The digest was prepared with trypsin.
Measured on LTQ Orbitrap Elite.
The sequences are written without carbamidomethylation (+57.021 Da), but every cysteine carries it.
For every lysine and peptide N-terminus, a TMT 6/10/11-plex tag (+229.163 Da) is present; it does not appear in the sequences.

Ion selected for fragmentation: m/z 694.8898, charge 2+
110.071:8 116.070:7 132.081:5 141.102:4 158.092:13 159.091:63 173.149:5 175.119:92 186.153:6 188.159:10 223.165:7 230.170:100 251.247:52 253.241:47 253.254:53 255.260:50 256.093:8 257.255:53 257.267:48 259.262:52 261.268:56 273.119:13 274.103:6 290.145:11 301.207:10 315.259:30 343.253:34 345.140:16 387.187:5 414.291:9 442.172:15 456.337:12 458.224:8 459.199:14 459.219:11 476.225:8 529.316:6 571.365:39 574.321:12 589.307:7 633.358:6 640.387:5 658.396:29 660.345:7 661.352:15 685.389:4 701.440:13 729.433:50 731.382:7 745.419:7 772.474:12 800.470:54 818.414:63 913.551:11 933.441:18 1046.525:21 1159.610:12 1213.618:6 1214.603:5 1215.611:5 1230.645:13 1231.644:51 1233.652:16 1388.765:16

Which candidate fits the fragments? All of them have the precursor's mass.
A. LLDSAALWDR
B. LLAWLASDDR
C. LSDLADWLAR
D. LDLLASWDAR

(A)

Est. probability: 99%
Ions assigned: intact tag (230.170), y1 (175.119), immonium W (159.091), y7 (818.414), b6 (800.470), b5 (729.433), b3 (571.365), b1 (343.253), a1 (315.259), b4 (658.396), y9 (1046.525), y8 (933.441), int. DSAA (345.140), prec (1388.765), y3-NH3 (459.199), a5 (701.440), y2-NH3 (273.119), y1-NH3 (158.092), b2 (456.337), a6 (772.474), b7 (913.551), y2 (290.145), y3 (476.225), int. DSA-H2O (256.093), y4 (589.307), y6 (731.382), y5 (660.345), int. DSA (274.103), b4-H2O (640.387), int. LDSA (387.187)